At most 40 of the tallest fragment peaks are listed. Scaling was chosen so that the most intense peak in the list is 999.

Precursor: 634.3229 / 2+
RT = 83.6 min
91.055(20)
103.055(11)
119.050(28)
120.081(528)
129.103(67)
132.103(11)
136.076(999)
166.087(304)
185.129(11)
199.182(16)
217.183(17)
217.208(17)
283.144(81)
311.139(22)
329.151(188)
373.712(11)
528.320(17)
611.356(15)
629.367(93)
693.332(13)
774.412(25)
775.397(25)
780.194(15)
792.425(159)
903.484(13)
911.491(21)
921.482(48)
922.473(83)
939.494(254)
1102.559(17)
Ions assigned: 136.076 [imm. Y], 120.081 [imm. F], 166.087 [y1+], 939.494 [b8+], 329.151 [y2+], 792.425 [b7+], 629.367 [b6+], 922.473 [b8-NH3+], 921.482 [b8-H2O+], 775.397 [b7-NH3+], 774.412 [b7-H2O+], 311.139 [y2-H2O+], 1102.559 [b9+], 528.320 [b5+], 611.356 [b6-H2O+], 185.129 [int(IA)]
Peptide matches:
1. KTIANTYFYF (prob. 99%)
PTMs: none
Theoretical neutral mass: 1266.6285 Da
Precursor error: +2.2 ppm
Bonds covered: 5 of 9
Protein match: Suppressor of tumorigenicity 20 protein (ST20, Q9HBF5)
Location: 70-79
Protein's organism: Homo sapiens
Neutral mass: 1266.631 Da
Order not shown by the fragments: K1-N5

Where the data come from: Sample: Homo sapiens. Recorded for this sample: extract: MHC class I immunoprecipitated peptides. The workflow contained no protease digestion step. MS instrument: orbitrap.